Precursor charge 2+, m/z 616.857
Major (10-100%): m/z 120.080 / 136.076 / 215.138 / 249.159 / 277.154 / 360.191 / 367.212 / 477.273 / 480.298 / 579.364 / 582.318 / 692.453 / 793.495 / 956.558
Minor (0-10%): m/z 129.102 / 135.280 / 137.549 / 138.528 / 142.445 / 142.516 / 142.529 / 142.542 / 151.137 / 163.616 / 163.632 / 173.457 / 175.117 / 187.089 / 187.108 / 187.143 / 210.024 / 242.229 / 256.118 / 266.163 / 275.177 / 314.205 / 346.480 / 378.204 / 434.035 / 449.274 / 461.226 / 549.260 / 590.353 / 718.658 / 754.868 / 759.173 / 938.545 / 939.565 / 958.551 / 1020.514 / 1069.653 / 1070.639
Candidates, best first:
1) YLYTLVITDK[+4.0251] [99%]
Cleavages seen: 9 of 9; Residues the ladder does not order: none
Fragment matches: 136.08 = Imm-Y, 151.14 = y1+, 187.14 = int(TL-CO), 215.14 = int(TL), 249.16 = a2+, 266.16 = y2+, 277.15 = b2+, 314.21 = int(TLV), 360.19 = int(LYT-H2O), 367.21 = y3+, 378.20 = int(LYT), 477.27 = int(YTLV), 480.30 = y4+, 579.36 = y5+, 692.45 = y6+, 793.50 = y7+, 938.55 = y8-H2O+, 956.56 = y8+, 1069.65 = y9+

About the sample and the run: Sample species: Homo sapiens. Sample conditions: strain: HEK293T; material: cells; extract: FLAG pull-down of PP7-tagged RNA. Proteins were subjected to digestion with trypsin. For these measurements the instrument was Orbitrap Fusion and fragmentation was done by HCD.